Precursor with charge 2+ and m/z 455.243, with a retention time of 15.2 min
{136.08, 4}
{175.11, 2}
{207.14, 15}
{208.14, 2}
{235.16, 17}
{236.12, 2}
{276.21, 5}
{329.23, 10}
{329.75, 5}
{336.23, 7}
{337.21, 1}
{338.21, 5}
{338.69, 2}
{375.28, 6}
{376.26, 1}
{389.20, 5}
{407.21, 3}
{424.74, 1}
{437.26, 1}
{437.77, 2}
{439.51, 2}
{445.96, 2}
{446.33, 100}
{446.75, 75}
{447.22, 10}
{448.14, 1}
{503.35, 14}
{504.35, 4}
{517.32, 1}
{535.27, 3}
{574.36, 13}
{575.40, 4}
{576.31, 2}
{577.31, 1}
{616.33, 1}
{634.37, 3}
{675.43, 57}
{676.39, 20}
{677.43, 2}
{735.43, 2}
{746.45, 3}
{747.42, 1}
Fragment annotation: {"y2 +TR": 276.21, "y3 +V": 375.28, "y4 +Q": 503.35, "y5 +A": 574.36, "y6 +T": 675.43, "y6^2": 338.21, "y7 +A": 746.45, "b2 +YA": 235.16, "b3 +T": 336.23, "b4 +A": 407.21, "b5 +Q": 535.27, "b6 +V": 634.37, "b7 +T": 735.43, "y6-18^2": 329.23, "b4-18": 389.20, "a2": 207.14, "parent-18^2": 446.33, "y3 iso1": 376.26, "y4 iso1": 504.35, "y5 iso1": 575.40, "y6 iso1": 676.39, "y7 iso1": 747.42}
Likeliest peptide: YATAQVTR
Probability correct: 99%
Next best: -
Modifications: none
Formula: C39H64N12O13
Theoretical neutral mass: 908.4716 Da
Bond coverage: 7 of 7
Source protein: Single-stranded DNA-binding protein (ssb, Q8G757)
Residues: 112-119
Observed mass: 908.471 Da

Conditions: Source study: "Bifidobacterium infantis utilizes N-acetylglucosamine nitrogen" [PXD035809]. Species in the dataset: Bifidobacterium longum subsp. infantis and Bifidobacterium longum subsp. infantis ATCC 15697 = JCM 1222 = DSM 20088. The sample: strain: ATCC 15697 (UMA 272); material: cells; medium: modified MRS with L-cysteine 0.03% only; time: mid-exponential phase. Digestion: trypsin. Spectra were acquired on Orbitrap Fusion. The fragment scans are low resolution (about ±0.5 m/z).